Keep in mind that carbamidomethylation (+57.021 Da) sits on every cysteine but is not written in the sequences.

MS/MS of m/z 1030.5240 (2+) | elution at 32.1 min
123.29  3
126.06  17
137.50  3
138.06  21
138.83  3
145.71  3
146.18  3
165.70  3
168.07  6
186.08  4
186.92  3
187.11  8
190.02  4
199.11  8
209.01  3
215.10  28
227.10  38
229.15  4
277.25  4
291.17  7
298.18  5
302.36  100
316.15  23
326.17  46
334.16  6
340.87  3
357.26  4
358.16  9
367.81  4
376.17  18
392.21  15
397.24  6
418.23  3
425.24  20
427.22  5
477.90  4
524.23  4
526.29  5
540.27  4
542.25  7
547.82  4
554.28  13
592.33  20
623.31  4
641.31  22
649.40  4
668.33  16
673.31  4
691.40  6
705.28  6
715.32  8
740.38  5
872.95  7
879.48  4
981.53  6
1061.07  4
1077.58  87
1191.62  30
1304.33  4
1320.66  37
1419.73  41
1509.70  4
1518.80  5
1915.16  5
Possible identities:
* DVTPEVVENPTSTVSLTGSK [99%]
Modified residues: none
Formula: C87H146N22O35
Precursor error: +0.7 ppm
Intensity explained: 63%
Cleavages seen: 12 of 19
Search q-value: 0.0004
Precursor neutral mass: 2059.033 Da
Order taken from the database: D1-V2, P4-E5, P10-T11, S12-T13, S15-L16, G18-K20
Identified fragments: a2 at 187.11; TP internal at 199.11; b2 at 215.10; PE internal at 227.10; y3 at 291.17; VTP internal at 298.18; b3 at 316.15; PEV internal at 326.17; y4 at 392.21; PEVV internal at 425.24; VTPE internal at 427.22; b5-H2O at 524.23; b5 at 542.25; PEVVE internal at 554.28; y6 at 592.33; b6-H2O at 623.31; b6 at 641.31; PEVVEN internal at 668.33; y7 at 691.40; b7 at 740.38; y17²⁺ at 872.95; y9 at 879.48; y11 at 1077.58; y12 at 1191.62; y13 at 1320.66; y14 at 1419.73; y15 at 1518.80

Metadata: Sample from Legionella pneumophila. Digestion of the proteins employed trypsin. Instrument: Q Exactive (fragmentation by HCD).